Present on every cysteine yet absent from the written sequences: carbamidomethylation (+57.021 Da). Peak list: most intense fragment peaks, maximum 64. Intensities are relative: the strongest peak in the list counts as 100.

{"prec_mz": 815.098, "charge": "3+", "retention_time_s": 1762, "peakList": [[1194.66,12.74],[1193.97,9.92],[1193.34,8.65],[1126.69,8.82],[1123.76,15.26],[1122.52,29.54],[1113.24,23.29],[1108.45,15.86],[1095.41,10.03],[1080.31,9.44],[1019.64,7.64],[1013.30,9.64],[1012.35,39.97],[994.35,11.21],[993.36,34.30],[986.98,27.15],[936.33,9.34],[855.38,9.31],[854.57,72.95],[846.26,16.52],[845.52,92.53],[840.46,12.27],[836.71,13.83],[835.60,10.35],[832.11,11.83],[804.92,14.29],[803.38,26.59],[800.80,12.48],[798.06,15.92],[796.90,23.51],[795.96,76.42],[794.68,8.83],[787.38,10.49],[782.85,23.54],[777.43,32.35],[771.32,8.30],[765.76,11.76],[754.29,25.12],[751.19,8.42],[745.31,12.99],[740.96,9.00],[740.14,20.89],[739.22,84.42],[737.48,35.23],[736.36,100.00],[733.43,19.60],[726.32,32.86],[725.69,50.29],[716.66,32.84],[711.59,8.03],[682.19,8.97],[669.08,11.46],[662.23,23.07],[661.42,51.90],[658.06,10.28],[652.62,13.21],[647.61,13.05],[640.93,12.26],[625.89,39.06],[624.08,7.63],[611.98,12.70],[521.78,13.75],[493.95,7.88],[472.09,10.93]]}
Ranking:
* LN[+0.9840]GADIARAETHAEGTVPLHTLR - possible, 60%
Peak annotations: y6 (736.36), y8 +TV (936.33), y9 +G (993.36), y10 +E (1122.52), y21^2 (1108.45), y21^3 (739.22), y22^3 +N[+0.9840] (777.43), b5 (472.09), b10 (1012.35), b12^2 +TH (625.89), b13^2 +A (661.42), b14^2 +E (725.69), b15^2 +G (754.29), b16^2 +T (804.92), b17^2 +V (854.57), b11-H2O (1095.41), b16-H2O^2 (795.96), b17-H2O^2 (845.52), b20-NH3^2 (1019.64), y13^2 or b14-H2O^2 (716.66), y6 isotope (737.48), b10 isotope (1013.30)

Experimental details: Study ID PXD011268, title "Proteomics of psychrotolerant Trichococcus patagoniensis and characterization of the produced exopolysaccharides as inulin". The sample originates from Trichococcus patagoniensis. Sample conditions: strain: DSM 18806T; material: cells; treatment: growth at 30 °C; extract: French press lysate, in-gel tryptic digest; fraction: gel slice c. Enzyme used for proteolysis: trypsin. Run on LTQ Orbitrap, fragmented with CID. Fragments were measured at unit resolution, so match them within 0.5 m/z.